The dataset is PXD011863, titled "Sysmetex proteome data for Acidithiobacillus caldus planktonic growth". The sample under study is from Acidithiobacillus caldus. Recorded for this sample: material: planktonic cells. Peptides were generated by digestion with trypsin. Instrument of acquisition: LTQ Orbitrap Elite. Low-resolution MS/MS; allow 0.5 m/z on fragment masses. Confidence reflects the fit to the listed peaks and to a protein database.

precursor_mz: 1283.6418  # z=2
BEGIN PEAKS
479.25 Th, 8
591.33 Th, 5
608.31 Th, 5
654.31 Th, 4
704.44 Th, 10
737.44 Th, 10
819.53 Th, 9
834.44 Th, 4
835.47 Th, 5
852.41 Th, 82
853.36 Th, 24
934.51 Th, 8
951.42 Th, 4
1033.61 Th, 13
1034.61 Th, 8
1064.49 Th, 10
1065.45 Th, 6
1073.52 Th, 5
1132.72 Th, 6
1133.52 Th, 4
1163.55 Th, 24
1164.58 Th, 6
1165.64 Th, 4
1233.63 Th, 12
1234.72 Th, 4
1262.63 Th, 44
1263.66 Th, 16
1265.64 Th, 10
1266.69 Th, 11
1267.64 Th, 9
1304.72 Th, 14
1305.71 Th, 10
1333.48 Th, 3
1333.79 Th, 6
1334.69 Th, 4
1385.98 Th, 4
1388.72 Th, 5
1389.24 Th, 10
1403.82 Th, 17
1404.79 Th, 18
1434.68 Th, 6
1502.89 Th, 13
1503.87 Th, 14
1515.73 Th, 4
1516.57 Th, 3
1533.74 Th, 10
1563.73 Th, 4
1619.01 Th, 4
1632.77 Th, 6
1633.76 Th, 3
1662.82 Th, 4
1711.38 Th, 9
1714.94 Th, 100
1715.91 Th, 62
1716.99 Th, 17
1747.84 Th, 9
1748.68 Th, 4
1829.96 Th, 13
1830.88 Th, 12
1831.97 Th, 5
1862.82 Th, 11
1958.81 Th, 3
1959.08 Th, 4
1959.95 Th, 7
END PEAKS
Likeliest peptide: HLEVEEDPDVVATVVDDLLTTEK
Confidence: 99%
Modifications: none; Formula: C111H180N26O43; Calculated monoisotopic mass: 2565.2698 Da; Intensity explained: 83%; Bonds covered: 14 of 22; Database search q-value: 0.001; From protein: Glutamate synthase large subunit (BAE27_14585, A0A1E7YJ78); Location: 431-453; Precursor neutral mass: 2565.269 Da; Order not shown by the fragments: H1-V4, P8-D9, L19-K23
Fragment annotation: 479.25 = b(4); 591.33 = y(5); 608.31 = b(5); 704.44 = y(6); 737.44 = b(6); 819.53 = y(7); 834.44 = b(7)-H2O; 852.41 = b(7); 853.36 = b(7) M+1; 934.51 = y(8); 1033.61 = y(9); 1034.61 = y(9) M+1; 1064.49 = b(9); 1065.45 = b(9) M+1; 1132.72 = y(10); 1133.52 = y(10) M+1; 1163.55 = b(10); 1164.58 = b(10) M+1; 1233.63 = y(11); 1262.63 = b(11); 1263.66 = b(11) M+1; 1304.72 = y(12); 1305.71 = y(12) M+1; 1333.79 = b(12); 1334.69 = b(12) M+1; 1403.82 = y(13); 1404.79 = y(13) M+1; 1434.68 = b(13); 1502.89 = y(14); 1503.87 = y(14) M+1; 1515.73 = b(14)-H2O; 1516.57 = b(14)-H2O M+1; 1533.74 = b(14); 1632.77 = b(15); 1633.76 = b(15) M+1; 1714.94 = y(16); 1715.91 = y(16) M+1; 1747.84 = b(16); 1748.68 = b(16) M+1; 1829.96 = y(17); 1830.88 = y(17) M+1; 1862.82 = b(17); 1959.08 = y(18)